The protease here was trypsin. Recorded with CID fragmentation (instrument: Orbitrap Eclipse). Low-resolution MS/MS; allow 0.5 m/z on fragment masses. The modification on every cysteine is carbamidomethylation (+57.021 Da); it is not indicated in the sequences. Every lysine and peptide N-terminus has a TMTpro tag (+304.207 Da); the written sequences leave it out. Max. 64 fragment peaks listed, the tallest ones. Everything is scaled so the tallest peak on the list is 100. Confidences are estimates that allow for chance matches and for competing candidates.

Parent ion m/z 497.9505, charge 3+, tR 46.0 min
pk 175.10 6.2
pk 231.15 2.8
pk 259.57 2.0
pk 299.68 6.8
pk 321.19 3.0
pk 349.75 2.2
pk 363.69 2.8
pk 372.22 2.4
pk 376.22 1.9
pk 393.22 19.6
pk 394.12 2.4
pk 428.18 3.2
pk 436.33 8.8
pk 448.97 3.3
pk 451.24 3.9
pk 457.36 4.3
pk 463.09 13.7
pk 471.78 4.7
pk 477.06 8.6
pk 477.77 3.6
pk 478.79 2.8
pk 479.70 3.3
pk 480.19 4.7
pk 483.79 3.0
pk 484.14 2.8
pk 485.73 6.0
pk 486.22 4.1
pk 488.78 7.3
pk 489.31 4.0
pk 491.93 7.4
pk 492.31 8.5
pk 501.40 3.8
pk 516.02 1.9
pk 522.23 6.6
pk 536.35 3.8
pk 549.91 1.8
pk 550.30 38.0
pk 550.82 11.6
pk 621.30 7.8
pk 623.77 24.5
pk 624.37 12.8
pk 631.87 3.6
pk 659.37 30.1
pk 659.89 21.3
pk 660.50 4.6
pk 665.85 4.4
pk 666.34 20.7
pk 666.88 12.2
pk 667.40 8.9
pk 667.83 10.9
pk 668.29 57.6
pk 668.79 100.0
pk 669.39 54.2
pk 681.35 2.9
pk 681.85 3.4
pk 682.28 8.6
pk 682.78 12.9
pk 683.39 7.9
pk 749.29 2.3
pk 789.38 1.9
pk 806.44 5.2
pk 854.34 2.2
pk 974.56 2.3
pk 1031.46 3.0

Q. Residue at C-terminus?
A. Arginine, i.e. R.

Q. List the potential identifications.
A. RGPAGQVEFAR (prob. 0.99)

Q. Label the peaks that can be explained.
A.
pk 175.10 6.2 [y1]
pk 231.15 2.8 [?]
pk 259.57 2.0 [?]
pk 299.68 6.8 [?]
pk 321.19 3.0 [?]
pk 349.75 2.2 [?]
pk 363.69 2.8 [?]
pk 372.22 2.4 [b5^2]
pk 376.22 1.9 [?]
pk 393.22 19.6 [y3]
pk 394.12 2.4 [y3+i]
pk 428.18 3.2 [?]
pk 436.33 8.8 [b6^2]
pk 448.97 3.3 [?]
pk 451.24 3.9 [?]
pk 457.36 4.3 [?]
pk 463.09 13.7 [?]
pk 471.78 4.7 [?]
pk 477.06 8.6 [b7-H2O^2]
pk 477.77 3.6 [?]
pk 478.79 2.8 [?]
pk 479.70 3.3 [?]
pk 480.19 4.7 [?]
pk 483.79 3.0 [?]
pk 484.14 2.8 [?]
pk 485.73 6.0 [?]
pk 486.22 4.1 [?]
pk 488.78 7.3 [?]
pk 489.31 4.0 [?]
pk 491.93 7.4 [?]
pk 492.31 8.5 [precursor-H2O^3]
pk 501.40 3.8 [b2-NH3]
pk 516.02 1.9 [?]
pk 522.23 6.6 [y4]
pk 536.35 3.8 [?]
pk 549.91 1.8 [?]
pk 550.30 38.0 [b8^2]
pk 550.82 11.6 [?]
pk 621.30 7.8 [y5]
pk 623.77 24.5 [b9^2]
pk 624.37 12.8 [?]
pk 631.87 3.6 [?]
pk 659.37 30.1 [b10^2]
pk 659.89 21.3 [?]
pk 660.50 4.6 [?]
pk 665.85 4.4 [?]
pk 666.34 20.7 [?]
pk 666.88 12.2 [?]
pk 667.40 8.9 [?]
pk 667.83 10.9 [?]
pk 668.29 57.6 [b4-H2O]
pk 668.79 100.0 [?]
pk 669.39 54.2 [?]
pk 681.35 2.9 [?]
pk 681.85 3.4 [?]
pk 682.28 8.6 [?]
pk 682.78 12.9 [?]
pk 683.39 7.9 [?]
pk 749.29 2.3 [y6]
pk 789.38 1.9 [?]
pk 806.44 5.2 [y7]
pk 854.34 2.2 [?]
pk 974.56 2.3 [y9]
pk 1031.46 3.0 [y10]

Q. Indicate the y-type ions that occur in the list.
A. y1, y3, y4, y5, y6, y7, y9 and y10.

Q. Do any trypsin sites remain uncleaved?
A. Missed sites: 1, after R1.

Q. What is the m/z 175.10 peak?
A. m/z 175.10 is assigned as y1, that is, the last residue (R), charge 1+.